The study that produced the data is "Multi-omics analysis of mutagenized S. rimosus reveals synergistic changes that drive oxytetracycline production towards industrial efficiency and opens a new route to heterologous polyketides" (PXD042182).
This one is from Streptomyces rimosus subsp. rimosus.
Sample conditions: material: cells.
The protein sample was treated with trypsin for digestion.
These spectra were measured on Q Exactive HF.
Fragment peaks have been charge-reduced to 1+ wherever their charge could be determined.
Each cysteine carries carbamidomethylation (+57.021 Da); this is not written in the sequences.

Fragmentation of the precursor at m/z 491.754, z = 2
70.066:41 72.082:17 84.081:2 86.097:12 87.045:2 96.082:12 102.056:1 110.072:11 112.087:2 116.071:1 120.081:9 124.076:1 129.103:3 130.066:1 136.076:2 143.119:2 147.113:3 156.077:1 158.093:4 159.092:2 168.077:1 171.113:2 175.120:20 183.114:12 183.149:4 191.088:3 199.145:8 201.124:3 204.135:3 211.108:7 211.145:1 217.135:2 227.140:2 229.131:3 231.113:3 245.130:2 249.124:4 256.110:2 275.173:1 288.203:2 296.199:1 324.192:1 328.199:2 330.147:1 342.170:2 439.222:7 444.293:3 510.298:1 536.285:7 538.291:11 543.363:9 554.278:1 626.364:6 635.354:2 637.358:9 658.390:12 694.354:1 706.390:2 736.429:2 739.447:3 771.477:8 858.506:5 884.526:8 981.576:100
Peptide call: EFAVGGFAGK
How sure: 90%
Modifications: none
Theoretical neutral mass: 981.4920 Da
Backbone bonds with an ion: 6 of 9
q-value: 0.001
Protein: Multifunctional 2-oxoglutarate metabolism enzyme (kgd, A0ABY3YYC2)
Observed mass: 981.493 Da
Stretches of unproven order: E1-F2, G5-F7
Identified fragments: {"immonium V": 72.08, "immonium K-NH3": 84.08, "a1": 102.06, "immonium F": 120.08, "y1-H2O": 129.10, "y1": 147.11, "y2": 204.14, "a2": 249.12, "y3": 275.17, "b3-H2O": 330.15, "y6": 536.29, "y7": 635.35, "y8": 706.39}